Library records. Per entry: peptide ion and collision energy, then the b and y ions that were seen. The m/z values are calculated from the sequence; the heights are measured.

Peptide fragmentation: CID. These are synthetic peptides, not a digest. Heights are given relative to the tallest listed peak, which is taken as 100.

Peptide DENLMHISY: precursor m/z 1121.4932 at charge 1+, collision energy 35
359.120;1 b3+
382.197;3 y3+
472.204;4 b4+
519.256;13 y4+
603.244;5 b5+
650.297;4 y5+
740.303;56 b6+
763.381;2 y6+
853.387;100 b7+
877.424;4 y7+
940.419;29 b8+
1006.466;6 y8+

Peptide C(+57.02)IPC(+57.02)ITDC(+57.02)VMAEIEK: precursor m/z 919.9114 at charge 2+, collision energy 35
274.122;1 b2+
276.155;1 y2+
371.175;2 b3+
389.239;1 y3+
410.218;1 y7++
490.233;1 y8++
518.282;2 y4+
531.205;2 b4+
589.319;3 y5+
598.270;1 y10++
644.289;2 b5+
720.360;3 y6+
734.828;1 y12++
745.337;2 b6+
783.354;100 y13++
819.428;2 y7+
860.364;1 b7+
979.459;4 y8+
1020.395;1 b8+
1094.486;3 y9+
1119.463;1 b9+
1195.533;8 y10+
1250.504;1 b10+
1308.617;3 y11+
1321.541;1 b11+
1450.583;1 b12+
1468.648;1 y12+
1563.667;1 b13+
1565.701;17 y13+
1692.710;1 b14+

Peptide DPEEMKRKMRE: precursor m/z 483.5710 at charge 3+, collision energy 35
148.060;2 y1+
213.087;5 b2+
218.105;1 y3++
282.152;1 y4++
304.162;1 y2+
342.130;5 b3+
360.203;8 y5++
424.250;9 y6++
435.202;35 y3+
489.770;15 y7++
507.755;3 b8++
554.292;100 y8++
563.297;8 y4+
573.276;2 b9++
602.213;4 b5+
618.813;96 y9++
651.326;12 b10++
667.339;23 y10++
719.398;1 y5+
730.308;1 b6+
886.409;1 b7+
978.534;1 y7+

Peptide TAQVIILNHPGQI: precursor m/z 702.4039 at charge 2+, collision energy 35
260.160;2 y2+
301.151;13 b3+
317.182;1 y3+
400.219;29 b4+
414.235;55 y4+
446.256;1 y8++
502.798;1 y9++
513.303;51 b5+
544.317;1 b10++
551.294;43 y5+
552.332;11 y10++
572.827;3 b11++
616.362;33 y11++
626.387;59 b6+
636.857;42 b12++
651.880;2 y12++
665.337;96 y6+
739.471;49 b7+
778.421;100 y7+
853.514;24 b8+
891.505;94 y8+
990.573;73 b9+
1004.589;55 y9+
1087.626;1 b10+
1103.657;22 y10+
1144.647;2 b11+
1231.716;1 y11+
1272.706;1 b12+

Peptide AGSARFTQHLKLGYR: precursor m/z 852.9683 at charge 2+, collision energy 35
287.135;6 b4+
338.182;7 y2+
346.180;1 b7++
395.204;36 y3+
410.209;2 b8++
443.236;40 b5+
478.738;34 b9++
508.288;52 y4+
535.281;46 b10++
558.320;5 y9++
590.305;17 b6+
599.328;27 b11++
631.854;17 y10++
636.383;64 y5+
655.870;48 b12++
684.381;35 b13++
691.352;19 b7+
709.904;16 y11++
745.423;33 y12++
749.467;63 y6+
765.912;79 b14++
788.939;22 y13++
817.450;18 y14++
819.411;61 b8+
886.526;63 y7+
956.470;63 b9+
1014.584;38 y8+
1069.554;90 b10+
1115.632;56 y9+
1197.649;54 b11+
1262.700;100 y10+
1310.733;17 b12+
1367.754;12 b13+
1418.802;1 y11+
1489.839;2 y12+
1530.818;50 b14+

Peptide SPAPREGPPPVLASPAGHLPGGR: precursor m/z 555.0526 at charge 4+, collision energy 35
175.119;1 y1+
185.092;6 b2+
212.791;1 y6+++
231.798;1 y7+++
232.140;1 y2+
250.153;1 y5++
255.145;2 b5++
255.477;2 y8+++
256.129;6 b3+
287.828;1 y9+++
289.162;1 y3+
318.682;2 y6++
340.518;1 y11+++
347.193;2 y7++
348.177;1 b7++
353.182;4 b4+
378.212;2 y12+++
382.712;3 y8++
386.215;22 y4+
396.704;20 b8++
411.235;1 y13+++
431.238;20 y9++
443.586;3 y14+++
445.230;33 b9++
474.754;23 y10++
475.937;27 y15+++
499.299;27 y5+
508.288;16 y16+++
509.283;18 b5+
510.273;40 y11++
527.295;77 y17+++
543.291;66 b11++
566.815;30 y12++
570.309;1 y18+++
573.637;10 b18+++
599.833;19 b12++
611.332;15 b19+++
616.349;17 y13++
622.343;7 y19+++
635.351;10 b13++
636.358;9 y6+
638.326;3 b6+
643.683;3 b20+++
654.694;100 y20+++
662.690;3 b21+++
664.875;92 y14++
678.373;77 y21+++
678.867;77 b14++
681.697;5 b22+++
693.379;5 y7+
695.347;9 b7+
713.402;34 y15++
727.394;3 b15++
761.928;2 y16++
764.416;2 y8+
790.439;1 y17++
791.423;2 b17++
792.400;8 b8+
859.952;1 b18++
861.469;4 y9+
889.453;1 b9+
916.494;1 b19++
948.501;2 y10+
981.537;1 y20++
993.531;1 b21++
1019.538;1 y11+
1065.582;1 y22++
1085.574;3 b11+
1132.622;1 y12+
1356.727;1 b14+

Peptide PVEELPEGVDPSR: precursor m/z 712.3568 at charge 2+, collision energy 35
262.151;1 y2+
326.171;6 b3+
359.204;17 y3+
380.185;1 y7++
428.712;1 y8++
455.214;15 b4+
474.231;9 y4+
485.254;1 y9++
568.298;37 b5+
573.299;1 y5+
614.296;1 y11++
630.321;6 y6+
663.830;1 y12++
665.350;2 b6+
759.363;2 y7+
794.393;4 b7+
851.415;1 b8+
856.416;100 y8+
950.483;8 b9+
969.500;12 y9+
1065.510;15 b10+
1098.543;7 y10+
1162.563;1 b11+
1227.585;13 y11+
1249.595;1 b12+
1326.654;1 y12+